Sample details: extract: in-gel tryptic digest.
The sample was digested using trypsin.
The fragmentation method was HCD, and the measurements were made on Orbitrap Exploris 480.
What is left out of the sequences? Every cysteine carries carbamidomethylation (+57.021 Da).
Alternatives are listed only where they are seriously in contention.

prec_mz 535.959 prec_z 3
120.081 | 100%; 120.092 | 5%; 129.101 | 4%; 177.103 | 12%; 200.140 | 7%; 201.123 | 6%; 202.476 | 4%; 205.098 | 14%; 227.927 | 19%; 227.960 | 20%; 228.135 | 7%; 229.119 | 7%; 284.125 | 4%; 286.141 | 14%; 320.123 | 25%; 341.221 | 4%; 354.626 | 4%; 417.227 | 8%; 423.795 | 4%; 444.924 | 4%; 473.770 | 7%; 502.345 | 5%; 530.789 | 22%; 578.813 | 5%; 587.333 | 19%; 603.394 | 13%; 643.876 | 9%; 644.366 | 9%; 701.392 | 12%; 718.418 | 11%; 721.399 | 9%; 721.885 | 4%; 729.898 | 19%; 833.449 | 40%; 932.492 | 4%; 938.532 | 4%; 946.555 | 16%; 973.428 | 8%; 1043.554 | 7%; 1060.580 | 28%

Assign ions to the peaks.
120.081 -> immonium F, 129.101 -> y1-H2O, 177.103 -> a2, 200.140 -> int AK, 201.123 -> int DL-CO, 205.098 -> b2, 228.135 -> int LN, 229.119 -> int DL, 286.141 -> int GDL, 320.123 -> b3, 341.221 -> int LLN, 417.227 -> y7++, 473.770 -> y8++, 502.345 -> y4, 530.789 -> y9++, 578.813 -> y10-NH3++, 587.333 -> y10++, 603.394 -> y5, 643.876 -> y11++, 701.392 -> y12++, 718.418 -> y6, 729.898 -> y13++, 833.449 -> y7, 1043.554 -> y9-NH3, 1060.580 -> y9

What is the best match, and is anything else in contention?
FGDLLNIDDTAKRK, secure